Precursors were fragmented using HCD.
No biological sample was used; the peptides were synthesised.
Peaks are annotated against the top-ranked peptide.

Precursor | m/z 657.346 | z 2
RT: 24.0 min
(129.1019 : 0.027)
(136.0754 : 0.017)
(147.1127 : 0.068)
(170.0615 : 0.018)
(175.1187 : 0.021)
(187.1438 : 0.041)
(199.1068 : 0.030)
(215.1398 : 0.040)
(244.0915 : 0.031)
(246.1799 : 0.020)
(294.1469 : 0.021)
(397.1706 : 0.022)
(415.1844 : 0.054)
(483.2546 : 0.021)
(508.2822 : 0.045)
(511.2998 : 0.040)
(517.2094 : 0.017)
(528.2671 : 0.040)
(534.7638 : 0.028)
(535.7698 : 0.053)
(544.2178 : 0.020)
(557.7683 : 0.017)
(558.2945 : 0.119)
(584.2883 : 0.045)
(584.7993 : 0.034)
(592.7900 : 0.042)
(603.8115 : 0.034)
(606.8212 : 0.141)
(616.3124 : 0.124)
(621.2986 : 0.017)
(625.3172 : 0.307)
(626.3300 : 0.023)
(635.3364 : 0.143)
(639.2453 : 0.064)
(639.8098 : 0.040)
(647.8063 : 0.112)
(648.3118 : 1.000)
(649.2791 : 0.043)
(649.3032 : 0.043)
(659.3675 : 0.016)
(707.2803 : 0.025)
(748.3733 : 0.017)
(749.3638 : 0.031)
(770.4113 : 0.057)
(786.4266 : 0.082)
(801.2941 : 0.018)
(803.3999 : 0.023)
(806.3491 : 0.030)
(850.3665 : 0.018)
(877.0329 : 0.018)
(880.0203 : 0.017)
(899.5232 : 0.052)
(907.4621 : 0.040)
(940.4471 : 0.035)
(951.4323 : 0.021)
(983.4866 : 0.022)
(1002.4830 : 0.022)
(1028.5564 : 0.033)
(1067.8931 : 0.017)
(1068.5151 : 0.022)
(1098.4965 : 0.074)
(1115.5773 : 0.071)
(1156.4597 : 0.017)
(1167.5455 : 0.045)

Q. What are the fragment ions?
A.
606.8212	y10²⁺
558.2945	y9²⁺
786.4266	y6
1115.5773	y9
147.1127	y1
415.1844	b4
899.5232	y7
584.2883	b10²⁺
528.2671	b5
511.2998	y4
940.4471	b8
1028.5564	y8
199.1068	b2
534.7638	b9²⁺
129.1019	y1-H2O
803.3999	b7
1068.5151	b9
397.1706	b4-H2O
246.1799	y2

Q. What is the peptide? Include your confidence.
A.
1. TPSEIQFHQVK - 99%

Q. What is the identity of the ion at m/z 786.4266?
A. m/z 786.4266, ion y6, the last 6 residues (QFHQVK), charge 1+.

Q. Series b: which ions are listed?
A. b2, b4, b5, b7, b8, b9 and b10.